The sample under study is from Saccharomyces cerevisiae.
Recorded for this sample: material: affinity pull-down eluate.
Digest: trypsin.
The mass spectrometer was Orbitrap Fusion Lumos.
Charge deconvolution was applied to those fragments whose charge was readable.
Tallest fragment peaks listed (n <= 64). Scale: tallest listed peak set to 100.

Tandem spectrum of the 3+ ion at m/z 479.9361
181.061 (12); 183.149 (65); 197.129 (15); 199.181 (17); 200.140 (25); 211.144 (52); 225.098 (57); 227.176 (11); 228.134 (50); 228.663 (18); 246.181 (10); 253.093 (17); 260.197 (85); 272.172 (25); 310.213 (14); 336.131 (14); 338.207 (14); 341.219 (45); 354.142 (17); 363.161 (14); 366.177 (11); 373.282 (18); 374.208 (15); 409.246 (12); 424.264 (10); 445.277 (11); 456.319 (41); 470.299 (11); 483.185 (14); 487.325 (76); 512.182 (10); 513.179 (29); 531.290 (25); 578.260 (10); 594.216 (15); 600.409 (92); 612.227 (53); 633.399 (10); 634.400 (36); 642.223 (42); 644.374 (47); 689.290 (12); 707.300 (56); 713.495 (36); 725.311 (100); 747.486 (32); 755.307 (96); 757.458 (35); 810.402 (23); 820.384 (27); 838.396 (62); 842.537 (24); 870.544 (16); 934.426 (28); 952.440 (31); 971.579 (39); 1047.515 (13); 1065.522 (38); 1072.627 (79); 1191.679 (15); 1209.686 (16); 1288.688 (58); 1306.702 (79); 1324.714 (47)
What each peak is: [(199.181, "LL-CO internal"), (200.140, "LN-CO internal"), (225.098, "N(deam)H-CO internal"), (227.176, "LL internal"), (228.134, "LN internal"), (253.093, "N(deam)H internal"), (260.197, "y2"), (336.131, "N(deam)HT-H2O internal"), (341.219, "LLN internal"), (354.142, "N(deam)HT internal"), (363.161, "b6++"), (366.177, "b3"), (373.282, "y3"), (470.299, "y4-NH3"), (483.185, "N(deam)HTE internal"), (487.325, "y4"), (578.260, "b5-H2O"), (600.409, "y5"), (707.300, "b6-H2O"), (713.495, "y6"), (725.311, "b6"), (810.402, "a7"), (820.384, "b7-H2O"), (838.396, "b7"), (842.537, "y7"), (971.579, "y8"), (1047.515, "b9-H2O"), (1065.522, "b9"), (1072.627, "y9"), (1191.679, "y10-H2O"), (1209.686, "y10"), (1306.702, "y11-H2O"), (1324.714, "y11")]
Peptide call: IN(deam)HTEELLNILK (95%)
Modifications: deamidation on N2
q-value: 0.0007
Precursor neutral mass: 1436.786 Da
Residues the ladder does not order: L11-K12